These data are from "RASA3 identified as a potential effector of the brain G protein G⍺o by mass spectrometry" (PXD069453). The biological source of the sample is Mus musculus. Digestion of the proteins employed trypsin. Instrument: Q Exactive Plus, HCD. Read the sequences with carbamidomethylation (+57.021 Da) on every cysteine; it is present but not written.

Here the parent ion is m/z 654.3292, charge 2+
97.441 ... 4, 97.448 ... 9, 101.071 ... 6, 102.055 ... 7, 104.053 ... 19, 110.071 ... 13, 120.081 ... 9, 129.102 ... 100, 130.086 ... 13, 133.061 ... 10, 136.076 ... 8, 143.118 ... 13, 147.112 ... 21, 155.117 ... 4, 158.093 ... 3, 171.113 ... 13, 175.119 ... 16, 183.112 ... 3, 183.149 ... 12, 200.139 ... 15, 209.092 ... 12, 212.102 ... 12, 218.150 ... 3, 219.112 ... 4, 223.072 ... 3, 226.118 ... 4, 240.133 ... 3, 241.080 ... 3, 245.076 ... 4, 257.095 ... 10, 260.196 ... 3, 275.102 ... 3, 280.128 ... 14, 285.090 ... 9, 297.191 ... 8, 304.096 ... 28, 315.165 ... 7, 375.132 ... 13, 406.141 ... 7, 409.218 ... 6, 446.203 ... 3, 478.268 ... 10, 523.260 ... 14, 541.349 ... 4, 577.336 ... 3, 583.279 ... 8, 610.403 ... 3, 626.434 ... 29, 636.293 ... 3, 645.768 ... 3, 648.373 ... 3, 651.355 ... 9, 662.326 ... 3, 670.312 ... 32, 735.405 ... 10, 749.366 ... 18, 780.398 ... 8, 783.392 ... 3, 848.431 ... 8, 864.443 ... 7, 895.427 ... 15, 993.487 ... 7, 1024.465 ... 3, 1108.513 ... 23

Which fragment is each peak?
147.112 y1 +K | 260.196 y2 +L | 478.268 y4 +SM | 577.336 y5 +V | 648.373 y6 +A | 735.405 y7 +S | 864.443 y8 +Q[Deamidated] | 993.487 y9 +E | 1108.513 y10 +D | 200.139 b2 +AK | 315.165 b3 +D | 129.102 y1-H2O | 130.086 y1-NH3 | 183.112 b2-NH3 | 102.055 imm E | 104.053 imm M

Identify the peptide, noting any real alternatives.
AKDEQ[Deamidated]SAVSMLK [very strong, 99%]

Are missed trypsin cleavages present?
No cut occurred after K2, so the count is 1.

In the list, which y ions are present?
y1, y2, y4, y5, y6, y7, y8, y9 and y10.

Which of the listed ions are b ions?
b2 and b3.